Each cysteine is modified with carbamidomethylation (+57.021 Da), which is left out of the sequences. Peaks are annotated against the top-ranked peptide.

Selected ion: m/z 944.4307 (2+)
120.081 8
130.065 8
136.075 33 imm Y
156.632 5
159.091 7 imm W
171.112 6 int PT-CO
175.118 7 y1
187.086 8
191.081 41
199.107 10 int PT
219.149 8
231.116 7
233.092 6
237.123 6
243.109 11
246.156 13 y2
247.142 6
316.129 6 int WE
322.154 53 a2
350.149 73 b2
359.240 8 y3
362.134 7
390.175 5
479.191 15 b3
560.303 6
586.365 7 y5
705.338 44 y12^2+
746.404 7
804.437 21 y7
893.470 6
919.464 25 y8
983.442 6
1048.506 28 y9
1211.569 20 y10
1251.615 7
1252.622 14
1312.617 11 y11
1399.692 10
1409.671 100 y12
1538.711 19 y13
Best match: YWEPTYEDSMNLIAR
Conf.: 99%
PTMs: none
Molecular formula: C85H122N20O27S
Share of listed intensity explained: 74%
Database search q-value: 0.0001
Observed mass: 1886.847 Da
Order not fixed by the main ion series: Y1-W2, S9-M10, N11-L12
Probable second peptide in the scan: VFNQFTEQFSVNDLAK/2 at m/z 943.97, with 247.142: b2, 560.303: y5, 746.404: y7, 893.470: y8, 1251.615: y11

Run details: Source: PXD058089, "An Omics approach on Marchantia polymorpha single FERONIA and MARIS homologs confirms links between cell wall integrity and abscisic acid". Sample origin: Marchantia polymorpha. Sample details: run type: fraction series; material: thallus with rhizoids; pooled conditions: Tak-1, Tak-2, Mpfer-1, Mpmri-1; extract: strong cation exchange fractionation; fraction: SCX fraction 8. The proteins underwent trypsin digestion. Note that the data were acquired on Q Exactive Plus with HCD fragmentation.